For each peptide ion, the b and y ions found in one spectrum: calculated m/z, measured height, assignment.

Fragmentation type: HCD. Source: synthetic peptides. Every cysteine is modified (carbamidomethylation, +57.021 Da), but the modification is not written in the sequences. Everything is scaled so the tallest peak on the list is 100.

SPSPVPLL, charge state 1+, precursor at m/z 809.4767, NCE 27
  468.245=100 <b(5)>
  342.239=64 <y(3)>
  538.360=29 <y(5)>
  678.382=18 <b(7)>
  625.392=8 <y(6)>
  369.177=8 <b(4)>
  272.124=5 <b(3)>
  185.092=4 <b(2)>
  565.298=3 <b(6)>
  722.445=2 <y(7)>
  441.307=1 <y(4)>
  245.186=1 <y(2)>

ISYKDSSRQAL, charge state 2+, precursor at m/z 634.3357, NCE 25
  577.794=100 <y(10)^2+>
  534.278=79 <y(9)^2+>
  776.390=75 <y(7)>
  568.788=53 <b(10)^2+>
  661.363=26 <y(6)>
  904.485=24 <y(8)>
  452.746=24 <y(8)^2+>
  1067.548=14 <y(9)>
  533.270=13 <b(9)^2+>
  607.309=13 <b(5)>
  201.123=10 <b(2)>
  1154.580=7 <y(10)>
  492.282=7 <b(4)>
  574.331=6 <y(5)>
  937.474=5 <b(8)>
  364.187=3 <b(3)>
  487.299=3 <y(4)>
  694.341=3 <b(6)>
  203.139=2 <y(2)>
  132.102=2 <y(1)>
  331.198=2 <y(3)>
  469.241=2 <b(8)^2+>
  1065.532=1 <b(9)>

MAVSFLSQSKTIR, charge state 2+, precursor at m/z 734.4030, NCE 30
  819.468=100 <y(7)>
  1166.653=84 <y(10)>
  932.552=80 <y(8)>
  203.085=66 <b(2)>
  633.364=63 <y(11)^2+>
  583.830=53 <y(10)^2+>
  1079.621=46 <y(9)>
  302.153=27 <b(3)>
  668.883=26 <y(12)^2+>
  604.378=23 <y(5)>
  732.436=23 <y(6)>
  1265.721=14 <y(11)>
  540.314=14 <y(9)^2+>
  175.119=13 <y(1)>
  389.251=12 <y(3)>
  389.185=12 <b(4)>
  466.780=9 <y(8)^2+>
  536.254=8 <b(5)>
  517.346=8 <y(4)>
  649.338=6 <b(6)>
  410.238=6 <y(7)^2+>
  288.203=5 <y(2)>
  1336.758=5 <y(12)>
  1293.687=5 <b(12)>
  864.428=3 <b(8)>

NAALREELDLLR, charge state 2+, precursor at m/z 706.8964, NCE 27
  401.287=100 <y(3)>
  1012.506=60 <b(9)>
  175.119=34 <y(1)>
  1238.674=14 <b(11)>
  629.398=12 <y(5)>
  784.395=10 <b(7)>
  1125.590=8 <b(10)>
  257.124=8 <b(3)>
  887.483=7 <y(7)>
  186.087=7 <b(2)>
  758.441=5 <y(6)>
  526.310=4 <b(5)>
  506.757=4 <b(9)^2+>
  288.203=4 <y(2)>
  655.352=4 <b(6)>
  516.314=3 <y(4)>
  897.479=3 <b(8)>
  649.875=3 <y(11)^2+>
  370.208=3 <b(4)>
  563.299=3 <b(10)^2+>
  614.356=2 <y(10)^2+>
  619.841=2 <b(11)^2+>
  522.296=2 <y(8)^2+>
  578.838=1 <y(9)^2+>

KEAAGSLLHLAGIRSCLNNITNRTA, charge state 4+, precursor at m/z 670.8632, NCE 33
  830.931=100 <y(15)^2+>
  887.473=92 <y(16)^2+>
  956.003=46 <y(17)^2+>
  808.436=40 <y(23)^3+>
  795.412=38 <y(14)^2+>
  770.441=34 <b(8)>
  454.253=29 <b(9)^2+>
  637.671=29 <y(17)^3+>
  562.294=25 <y(5)>
  851.450=23 <y(24)^3+>
  1012.545=19 <y(18)^2+>
  784.757=12 <y(22)^3+>
  675.365=11 <y(18)^3+>
  675.378=11 <y(6)>
  761.078=10 <y(21)^3+>
  657.357=10 <b(7)>
  510.795=8 <b(10)^2+>
  789.421=7 <y(7)>
  1141.113=6 <y(21)^2+>
  669.358=6 <b(19)^3+>
  1003.534=5 <b(19)^2+>
  258.145=5 <b(2)>
  1069.087=5 <y(19)^2+>
  400.219=5 <b(4)>
  461.247=5 <y(4)>
  903.464=5 <y(8)>
  329.182=4 <b(3)>
  546.314=4 <b(11)^2+>
  1176.632=4 <y(22)^2+>
  832.949=4 <b(16)^2+>
  907.500=4 <b(9)>
  544.273=4 <b(6)>
  710.360=4 <y(12)^2+>
  946.512=3 <b(18)^2+>
  1112.603=3 <y(20)^2+>
  766.902=3 <y(13)^2+>
  742.071=2 <y(20)^3+>
  502.291=2 <b(15)^3+>
  593.330=2 <b(17)^3+>
  191.103=2 <y(2)>
  347.204=2 <y(3)>

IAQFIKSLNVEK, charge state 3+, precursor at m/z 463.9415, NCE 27
  638.867=100 <y(11)^2+>
  603.348=30 <y(10)^2+>
  539.319=18 <y(9)^2+>
  689.383=12 <y(6)>
  817.478=11 <y(7)>
  185.128=11 <b(2)>
  930.562=6 <y(8)>
  147.113=6 <y(1)>
  1077.630=6 <y(9)>
  409.243=5 <y(7)^2+>
  489.267=3 <y(4)>
  465.785=3 <y(8)^2+>
  313.187=3 <b(3)>
  460.255=3 <b(4)>
  602.351=2 <y(5)>
  375.224=1 <y(3)>
  788.466=1 <b(7)>
  1015.594=1 <b(9)>
  573.340=1 <b(5)>

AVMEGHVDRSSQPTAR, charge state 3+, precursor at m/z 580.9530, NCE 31
  785.873=100 <y(14)^2+>
  655.832=46 <y(12)^2+>
  720.353=44 <y(13)^2+>
  171.113=12 <b(2)>
  627.321=12 <y(11)^2+>
  558.791=9 <y(10)^2+>
  509.257=6 <y(9)^2+>
  451.744=6 <y(8)^2+>
  444.257=5 <y(4)>
  175.119=4 <y(1)>
  835.407=3 <y(15)^2+>
  302.153=3 <b(3)>
  746.379=2 <y(7)>
  649.301=1 <b(12)^2+>
  222.632=1 <y(4)^2+>

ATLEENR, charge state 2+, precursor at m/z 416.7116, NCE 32
  660.331=100 <y(5)>
  547.247=98 <y(4)>
  418.204=41 <y(3)>
  289.162=28 <y(2)>
  175.119=28 <y(1)>
  173.092=25 <b(2)>
  761.379=6 <y(6)>